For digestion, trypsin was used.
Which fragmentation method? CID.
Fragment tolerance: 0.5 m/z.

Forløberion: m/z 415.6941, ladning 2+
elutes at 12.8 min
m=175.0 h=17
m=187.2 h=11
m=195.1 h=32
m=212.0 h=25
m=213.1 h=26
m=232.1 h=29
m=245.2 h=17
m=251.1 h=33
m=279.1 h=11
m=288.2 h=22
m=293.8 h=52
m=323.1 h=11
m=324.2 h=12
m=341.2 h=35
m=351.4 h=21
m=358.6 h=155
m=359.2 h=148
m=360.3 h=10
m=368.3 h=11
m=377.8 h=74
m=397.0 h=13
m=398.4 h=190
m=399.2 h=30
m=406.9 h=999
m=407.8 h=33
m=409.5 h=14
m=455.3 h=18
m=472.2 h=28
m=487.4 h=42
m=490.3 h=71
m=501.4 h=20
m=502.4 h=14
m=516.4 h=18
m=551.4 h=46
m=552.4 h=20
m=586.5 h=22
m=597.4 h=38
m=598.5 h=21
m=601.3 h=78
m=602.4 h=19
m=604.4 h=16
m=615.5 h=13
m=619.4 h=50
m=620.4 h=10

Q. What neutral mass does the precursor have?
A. 829.374 Da [(m/z − 1.00728) × 2].

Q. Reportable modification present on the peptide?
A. No, none to report.

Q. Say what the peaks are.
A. b2-NH3 at 195.1 | b2 at 212.0 | y6^2+ at 358.6 | y3 at 359.2 | y3 iso1 at 360.3 | prec-H2O^2+ at 406.9 | b4 at 472.2 | y4 at 490.3 | y5-H2O at 601.3 | y5 at 619.4 | y5 iso1 at 620.4

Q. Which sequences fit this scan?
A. NPEMPSR (95%)